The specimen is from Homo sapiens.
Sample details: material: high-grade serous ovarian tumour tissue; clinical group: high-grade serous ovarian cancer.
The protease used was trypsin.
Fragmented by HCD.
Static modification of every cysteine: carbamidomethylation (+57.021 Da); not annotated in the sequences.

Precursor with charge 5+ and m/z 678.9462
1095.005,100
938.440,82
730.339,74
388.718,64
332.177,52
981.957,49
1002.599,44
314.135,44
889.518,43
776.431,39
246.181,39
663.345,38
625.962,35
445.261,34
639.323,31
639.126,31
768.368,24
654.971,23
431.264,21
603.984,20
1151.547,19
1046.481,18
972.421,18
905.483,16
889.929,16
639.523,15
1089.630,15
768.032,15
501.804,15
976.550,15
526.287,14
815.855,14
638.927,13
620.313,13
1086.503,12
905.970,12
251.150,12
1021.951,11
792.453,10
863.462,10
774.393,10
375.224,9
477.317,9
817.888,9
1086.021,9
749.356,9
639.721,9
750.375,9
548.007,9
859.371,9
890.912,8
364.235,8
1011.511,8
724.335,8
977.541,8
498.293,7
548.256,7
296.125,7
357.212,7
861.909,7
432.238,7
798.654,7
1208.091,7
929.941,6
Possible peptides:
1. ISPDTVLHLILPESPGSHEESREYSLEEVK, 0.90
Mods: none; Error: -1.3 ppm; Matched intensity: 59%; Protein match: E3 ubiquitin-protein ligase RNF213 (RNF213, Q63HN8); Residues: 1557-1586; Species: Homo sapiens; Precursor neutral mass: 3389.695 Da; Order not fixed by the main ion series: I1-S2, P3-H8, P15-S17, S21-E27, V29-K30
Peak annotations:
- y2, 246.181
- internal LH, 251.150
- internal PDT-H2O, 296.125
- internal PDT, 314.135
- y3-H2O, 357.212
- internal LHL, 364.235
- y3, 375.224
- b8^2, 432.238
- internal LHLI, 477.317
- internal PDTVL, 526.287
- y10^2, 620.313
- y16^3, 625.962
- y28^5, 638.927
- y28^5 13C, 639.126
- y28^5 13C2, 639.323
- y28^5 13C3, 639.523
- y17^3, 654.971
- internal PDTVLH, 663.345
- y19^3, 730.339
- y12^2, 749.356
- y20^3, 768.032
- y20^3 13C, 768.368
- y13^2, 817.888
- b8, 863.462
- y16^2, 938.440
- b9, 976.550
- y17^2, 981.957
- y18^2, 1046.481
- b10, 1089.630
- y19^2, 1095.005
- y20^2, 1151.547
- y21^2, 1208.091